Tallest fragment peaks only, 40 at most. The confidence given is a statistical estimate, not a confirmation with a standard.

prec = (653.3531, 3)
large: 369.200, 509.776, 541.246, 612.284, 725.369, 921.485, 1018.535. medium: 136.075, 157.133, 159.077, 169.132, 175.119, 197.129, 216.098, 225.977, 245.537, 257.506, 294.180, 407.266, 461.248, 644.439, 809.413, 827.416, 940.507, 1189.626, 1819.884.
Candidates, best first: {"TGGLGDVLGGLPPVLAGN(deam)GHR": "98%"}
Modifications: deamidation on N18
Formula: C85H140N26O27
Calculated monoisotopic mass: 1957.0381 Da
Precursor error: -0.3 ppm
Share of listed intensity explained: 83%
Bond coverage: 10 of 20
Measured neutral mass: 1957.037 Da
Fragment ions:
509.776	y10++
369.200	y3
1018.535	y10
612.284	y6
725.369	y7
541.246	y5
921.485	y9
175.119	y1
461.248	y9++
294.180	internal PPV
940.507	b11
827.416	b10
159.077	b2
809.413	b10-H2O
216.098	b3
197.129	internal PV
169.132	internal PV-CO
407.266	internal LPPV

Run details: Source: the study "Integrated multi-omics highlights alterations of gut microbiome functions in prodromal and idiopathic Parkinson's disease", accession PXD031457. Recorded for this sample: organism: human gut metagenome; material: feces. Protease: trypsin. Source instrument: Q Exactive HF.